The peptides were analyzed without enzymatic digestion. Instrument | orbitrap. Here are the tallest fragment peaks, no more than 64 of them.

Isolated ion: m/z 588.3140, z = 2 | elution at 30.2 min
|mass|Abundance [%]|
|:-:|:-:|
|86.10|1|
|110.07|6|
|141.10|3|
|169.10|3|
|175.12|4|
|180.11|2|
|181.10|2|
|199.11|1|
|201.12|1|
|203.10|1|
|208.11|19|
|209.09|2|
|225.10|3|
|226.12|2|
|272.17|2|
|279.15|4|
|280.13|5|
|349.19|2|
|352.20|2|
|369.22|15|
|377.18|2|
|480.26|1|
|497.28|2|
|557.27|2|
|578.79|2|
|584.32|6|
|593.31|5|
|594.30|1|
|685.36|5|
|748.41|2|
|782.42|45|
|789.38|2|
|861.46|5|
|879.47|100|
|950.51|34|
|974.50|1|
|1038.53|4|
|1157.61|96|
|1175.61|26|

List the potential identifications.
QPAPPTSQPPR [confident]

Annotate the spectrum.
141.10 [internal PA-CO] | 169.10 [internal PA] | 175.12 [y1+] | 181.10 [internal PT-H2O] | 199.11 [internal PT] | 208.11 [b2-H2O+] | 209.09 [b2-NH3+] | 226.12 [b2+] | 272.17 [y2+] | 279.15 [b3-H2O+] | 280.13 [b3-NH3+] | 352.20 [y3-NH3+] | 369.22 [y3+] | 377.18 [b4-NH3+] | 480.26 [y4-NH3+] | 497.28 [y4+] | 584.32 [y5+] | 685.36 [y6+] | 782.42 [y7+] | 789.38 [b8-H2O+] | 861.46 [y8-H2O+] | 879.47 [y8+] | 950.51 [y9+]

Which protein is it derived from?
MAPK regulated corepressor interacting protein 2 (MCRIP2, Q9BUT9), residues 36 to 46.

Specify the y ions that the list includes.
y1, y2, y3, y4, y5, y6, y7, y8 and y9.

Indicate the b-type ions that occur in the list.
b2.

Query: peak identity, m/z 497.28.
The peak at m/z 497.28 comes from y4+, that is, the last 4 residues (QPPR), charge 1+.